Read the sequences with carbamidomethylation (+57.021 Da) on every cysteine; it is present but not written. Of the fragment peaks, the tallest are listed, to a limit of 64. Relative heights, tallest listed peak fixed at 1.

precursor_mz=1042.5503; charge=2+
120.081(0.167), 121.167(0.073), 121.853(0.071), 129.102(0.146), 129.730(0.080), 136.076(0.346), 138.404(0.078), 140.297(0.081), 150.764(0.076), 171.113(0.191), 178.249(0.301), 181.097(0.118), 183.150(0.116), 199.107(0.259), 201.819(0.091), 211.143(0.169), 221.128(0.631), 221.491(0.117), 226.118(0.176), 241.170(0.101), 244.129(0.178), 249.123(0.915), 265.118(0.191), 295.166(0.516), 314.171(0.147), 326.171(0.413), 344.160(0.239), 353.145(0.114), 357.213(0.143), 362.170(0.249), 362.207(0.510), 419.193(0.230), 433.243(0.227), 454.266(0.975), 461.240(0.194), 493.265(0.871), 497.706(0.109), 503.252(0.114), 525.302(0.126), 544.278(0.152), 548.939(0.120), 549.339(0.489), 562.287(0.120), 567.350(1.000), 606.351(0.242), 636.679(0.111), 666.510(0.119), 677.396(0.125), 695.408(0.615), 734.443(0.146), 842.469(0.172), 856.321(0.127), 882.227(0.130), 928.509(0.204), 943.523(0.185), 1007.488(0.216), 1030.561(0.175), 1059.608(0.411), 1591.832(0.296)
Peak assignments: y2 (295.166) | y4 (493.265) | y5 (606.351) | y6 (734.443) | y9 (1059.608) | b2 (249.123) | b3 (362.207) | b4 (433.243) | b5 (562.287) | b15 (1591.832) | b5-H2O (544.278) | b10-H2O (1007.488) | a2 (221.128) | internal GAP (226.118) | internal LAE (314.171) | internal PLD (326.171) | internal PTY-H2O (344.160) | internal LDK (357.213) | internal PTY (362.170) | internal PLDK (454.266) | internal FLAE (461.240) | internal PLDKL (567.350) | F immonium (120.081) | Y immonium (136.076)
Best hit: TFLAESTFGAPLDKLPTYL, probability 0.99
Calculated monoisotopic mass: 2083.0878 Da
Intensity explained: 62%
Backbone bonds with an ion: 9 of 18
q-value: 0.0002
Peptide ends: one end was not made by the enzyme
Stretches of unproven order: T1-F2, S6-A10, P11-D13, P16-T17, Y18-L19

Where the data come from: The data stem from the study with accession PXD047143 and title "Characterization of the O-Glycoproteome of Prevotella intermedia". Taxon: Prevotella intermedia ATCC 25611 = DSM 20706. Conditions of this sample: strain: ATCC 25611. Digestion enzyme: trypsin. Mass spectrometer: Orbitrap Fusion Lumos.